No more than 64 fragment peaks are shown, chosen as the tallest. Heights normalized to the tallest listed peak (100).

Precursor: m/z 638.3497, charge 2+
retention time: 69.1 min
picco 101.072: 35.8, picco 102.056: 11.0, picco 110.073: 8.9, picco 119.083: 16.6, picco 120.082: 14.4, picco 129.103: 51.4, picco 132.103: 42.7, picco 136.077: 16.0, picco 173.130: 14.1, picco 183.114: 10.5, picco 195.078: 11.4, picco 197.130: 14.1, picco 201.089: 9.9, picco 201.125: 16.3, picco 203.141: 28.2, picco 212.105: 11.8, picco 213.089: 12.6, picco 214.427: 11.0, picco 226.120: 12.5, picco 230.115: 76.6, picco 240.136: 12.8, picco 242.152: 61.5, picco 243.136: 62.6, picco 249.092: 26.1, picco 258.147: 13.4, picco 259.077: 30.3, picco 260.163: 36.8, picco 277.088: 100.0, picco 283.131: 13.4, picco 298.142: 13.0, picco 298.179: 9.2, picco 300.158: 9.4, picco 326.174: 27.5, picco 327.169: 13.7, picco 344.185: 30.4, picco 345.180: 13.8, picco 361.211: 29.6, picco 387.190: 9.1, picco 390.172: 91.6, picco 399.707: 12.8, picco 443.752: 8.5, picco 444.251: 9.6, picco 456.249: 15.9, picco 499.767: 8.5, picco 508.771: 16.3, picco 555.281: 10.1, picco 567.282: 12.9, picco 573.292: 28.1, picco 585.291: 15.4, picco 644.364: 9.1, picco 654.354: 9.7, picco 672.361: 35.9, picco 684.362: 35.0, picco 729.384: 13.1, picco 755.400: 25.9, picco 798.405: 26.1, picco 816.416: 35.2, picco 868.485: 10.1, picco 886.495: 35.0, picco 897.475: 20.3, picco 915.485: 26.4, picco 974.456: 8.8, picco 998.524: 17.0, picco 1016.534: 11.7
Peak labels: {"132.103": "y1", "260.163": "y2", "361.211": "y3", "258.147": "b2", "387.190": "b3", "573.292": "b5", "672.361": "b6", "729.384": "b7", "816.416": "b8", "915.485": "b9", "1016.534": "b10", "508.771": "b10++", "242.152": "y2-H2O", "243.136": "y2-NH3", "344.185": "y3-NH3", "240.136": "b2-H2O", "555.281": "b5-H2O", "654.354": "b6-H2O", "798.405": "b8-H2O", "399.707": "b8-H2O++", "897.475": "b9-H2O", "998.524": "b10-H2O", "499.767": "b10-H2O++", "644.364": "a6", "345.180": "GSVT internal", "101.072": "Imm-Q", "102.056": "Imm-E"}
Call: KEESVVGSVTQL
Match probability: 99%
Alternatives: -
Calculated monoisotopic mass: 1274.6718 Da | Intensity explained: 43% | Bonds covered: 9 of 11 | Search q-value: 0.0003 | From protein: Glutamine and serine-rich protein 1 (QSER1, Q2KHR3) | Species: Homo sapiens | Order not shown by the fragments: K1-E2, S4-V5

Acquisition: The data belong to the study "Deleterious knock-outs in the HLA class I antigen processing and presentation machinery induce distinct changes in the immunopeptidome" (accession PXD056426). The sample under study is from Homo sapiens. Recorded for this sample: strain: HAP1; material: cultured cells; extract: HLA class I immunopeptides (W6/32 immunoprecipitation). The spectra come from peptides that were not subjected to protease digestion. Fragmentation by HCD; spectra measured on Q Exactive HF.